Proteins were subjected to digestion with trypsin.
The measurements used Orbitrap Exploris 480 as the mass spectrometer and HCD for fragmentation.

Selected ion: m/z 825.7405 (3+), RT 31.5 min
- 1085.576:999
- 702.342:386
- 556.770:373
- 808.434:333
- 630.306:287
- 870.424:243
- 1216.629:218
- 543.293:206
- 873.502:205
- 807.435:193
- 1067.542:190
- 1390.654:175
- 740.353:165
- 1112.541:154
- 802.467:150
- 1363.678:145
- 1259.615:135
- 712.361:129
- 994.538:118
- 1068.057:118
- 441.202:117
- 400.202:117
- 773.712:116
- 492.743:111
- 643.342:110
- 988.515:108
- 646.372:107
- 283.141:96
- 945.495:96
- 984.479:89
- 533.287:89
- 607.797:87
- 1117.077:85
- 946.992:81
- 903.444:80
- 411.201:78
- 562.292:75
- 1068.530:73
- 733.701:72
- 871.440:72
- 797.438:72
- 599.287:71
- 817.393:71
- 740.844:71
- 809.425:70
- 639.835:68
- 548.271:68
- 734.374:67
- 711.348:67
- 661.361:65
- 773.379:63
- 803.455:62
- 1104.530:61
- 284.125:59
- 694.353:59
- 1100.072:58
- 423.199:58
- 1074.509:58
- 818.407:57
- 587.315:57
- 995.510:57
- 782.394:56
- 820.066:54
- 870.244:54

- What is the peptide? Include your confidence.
  RVTTEDPANQFMPDAGVITAWR [confident]

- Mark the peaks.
  internal PAN = 283.141 | internal DPA = 284.125 | b7++ = 400.202 | internal PANQ = 411.201 | b9++ = 492.743 | y4 = 533.287 | y10++ = 543.293 | b10++ = 556.770 | b5 = 587.315 | b11++ = 630.306 | y5 = 646.372 | b6 = 702.342 | y21+++ = 773.712 | y7 = 802.467 | prec-NH3+++ = 820.066 | b8 = 870.424 | y8 = 873.502 | b9 = 984.479 | y9 = 988.515 | y10-NH3 = 1068.530 | y10 = 1085.576 | b10 = 1112.541 | y11 = 1216.629 | b11 = 1259.615 | y12 = 1363.678 | b12 = 1390.654